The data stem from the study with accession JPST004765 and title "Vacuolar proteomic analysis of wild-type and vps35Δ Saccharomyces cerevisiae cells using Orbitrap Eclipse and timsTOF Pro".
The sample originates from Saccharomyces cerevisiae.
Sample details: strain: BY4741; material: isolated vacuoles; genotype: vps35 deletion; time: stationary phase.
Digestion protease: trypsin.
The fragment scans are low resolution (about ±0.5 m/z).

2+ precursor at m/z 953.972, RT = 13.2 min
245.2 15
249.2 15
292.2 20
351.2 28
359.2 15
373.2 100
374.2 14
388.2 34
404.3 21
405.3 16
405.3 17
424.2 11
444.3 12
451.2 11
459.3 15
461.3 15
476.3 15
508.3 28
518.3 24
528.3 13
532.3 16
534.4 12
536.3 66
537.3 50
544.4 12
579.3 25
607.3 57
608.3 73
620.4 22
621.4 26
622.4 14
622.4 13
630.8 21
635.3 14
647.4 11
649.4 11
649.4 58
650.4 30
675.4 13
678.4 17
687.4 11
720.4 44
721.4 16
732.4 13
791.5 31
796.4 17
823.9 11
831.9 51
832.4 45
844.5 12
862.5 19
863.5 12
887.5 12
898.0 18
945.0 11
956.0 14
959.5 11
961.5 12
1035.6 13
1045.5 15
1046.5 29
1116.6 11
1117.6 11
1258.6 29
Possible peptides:
1. IMQYIAAASNSHSESIGK	confident
Elemental formula: C81H131N23O28S
Share of listed intensity explained: 47%
Backbone bonds with an ion: 9 of 17
Protein: Myosin-3 (MYO3, P36006)
Protein positions: 142-159
Organism: Saccharomyces cerevisiae
Neutral mass: 1905.929 Da
Identified fragments: 404.3 y4, 620.4 y6 +SE, 1045.5 y10, 1116.6 y11 +A, 1258.6 y13 +AA, 831.9 y16 2+ +QYI, 245.2 b2 +IM, 373.2 b3 +Q, 536.3 b4 +Y, 649.4 b5 +I, 720.4 b6 +A, 791.5 b7 +A, 862.5 b8 +A, 518.3 b4-H2O, 1046.5 b10-NH3, 508.3 a4, 621.4 a5, 1035.6 a10, 844.5 y8 or b8-H2O, 945.0 p-H2O 2+, 374.2 b3 isotope, 650.4 b5 isotope, 721.4 b6 isotope, 863.5 b8 isotope